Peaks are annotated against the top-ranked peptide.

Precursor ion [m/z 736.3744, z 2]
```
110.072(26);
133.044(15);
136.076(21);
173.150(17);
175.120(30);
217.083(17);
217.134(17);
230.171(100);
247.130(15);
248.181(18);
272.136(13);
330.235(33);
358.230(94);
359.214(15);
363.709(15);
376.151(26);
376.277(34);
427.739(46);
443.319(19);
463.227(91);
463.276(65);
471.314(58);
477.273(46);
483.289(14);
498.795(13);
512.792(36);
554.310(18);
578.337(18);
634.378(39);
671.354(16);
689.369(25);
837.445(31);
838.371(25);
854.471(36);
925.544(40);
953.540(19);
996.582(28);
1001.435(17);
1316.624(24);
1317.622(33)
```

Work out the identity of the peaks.
175.120 y1; 463.227 y4; 838.371 y7; 1001.435 y8; 358.230 b1; 471.314 b2; 634.378 b3; 272.136 y2-NH3; 330.235 a1; 443.319 a2; 376.151 int. PYN(+0.98); 136.076 imm(Y); 230.171 tag ion

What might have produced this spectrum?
{"(+229.16)-QIYPYN(+0.98)SSNR": "99%"}

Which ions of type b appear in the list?
b1, b2 and b3.